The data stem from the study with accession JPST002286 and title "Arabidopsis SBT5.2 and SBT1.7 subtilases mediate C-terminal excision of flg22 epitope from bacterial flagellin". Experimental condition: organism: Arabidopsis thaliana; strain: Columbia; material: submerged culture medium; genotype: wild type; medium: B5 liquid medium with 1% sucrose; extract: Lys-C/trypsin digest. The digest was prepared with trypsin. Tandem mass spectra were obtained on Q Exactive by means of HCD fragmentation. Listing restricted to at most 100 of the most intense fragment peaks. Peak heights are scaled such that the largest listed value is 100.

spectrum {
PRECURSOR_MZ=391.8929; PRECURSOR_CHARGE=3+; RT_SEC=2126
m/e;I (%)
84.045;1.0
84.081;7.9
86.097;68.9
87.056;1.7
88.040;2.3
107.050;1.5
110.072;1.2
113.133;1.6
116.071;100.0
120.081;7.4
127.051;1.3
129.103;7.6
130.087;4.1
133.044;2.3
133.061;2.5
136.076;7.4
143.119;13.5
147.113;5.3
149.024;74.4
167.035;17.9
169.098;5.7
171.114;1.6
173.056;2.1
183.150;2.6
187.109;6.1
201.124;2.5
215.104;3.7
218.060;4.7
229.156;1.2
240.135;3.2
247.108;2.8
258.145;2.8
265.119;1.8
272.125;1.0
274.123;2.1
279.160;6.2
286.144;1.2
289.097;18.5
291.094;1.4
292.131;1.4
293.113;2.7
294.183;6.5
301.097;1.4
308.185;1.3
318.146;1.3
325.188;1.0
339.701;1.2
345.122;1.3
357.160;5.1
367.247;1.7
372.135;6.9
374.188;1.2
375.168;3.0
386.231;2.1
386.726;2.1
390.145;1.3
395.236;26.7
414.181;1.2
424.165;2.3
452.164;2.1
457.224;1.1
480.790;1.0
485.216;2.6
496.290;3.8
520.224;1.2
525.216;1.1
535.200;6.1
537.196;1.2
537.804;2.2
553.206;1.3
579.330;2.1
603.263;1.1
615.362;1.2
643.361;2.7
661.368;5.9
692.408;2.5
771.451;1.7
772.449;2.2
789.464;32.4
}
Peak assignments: 147.113: y1 | 294.183: y2 | 579.330: y4 | 692.408: y5 | 789.464: y6 | 395.236: y6^2 | 537.804: y9^2 | 215.104: b2 | 272.125: b3 | 129.103: y1-H2O | 130.087: y1-NH3 | 771.451: y6-H2O | 386.231: y6-H2O^2 | 386.726: y6-NH3^2 | 187.109: a2 | 367.247: internal PIR | 496.290: internal PIRE | 643.361: internal PIREF | 84.045: immonium E-H2O | 84.081: immonium K-NH3 | 86.097: immonium L/I | 88.040: immonium D | 120.081: immonium F
Possible sequences:
1. VDGIPIREFK, probability 99%
Mods: none
Chemical formula: C54H88N14O15
Error: +1.3 ppm
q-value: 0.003
Neutral mass: 1172.657 Da
Peptide ends: one end was not made by the enzyme
Order not shown by the fragments: R7-E8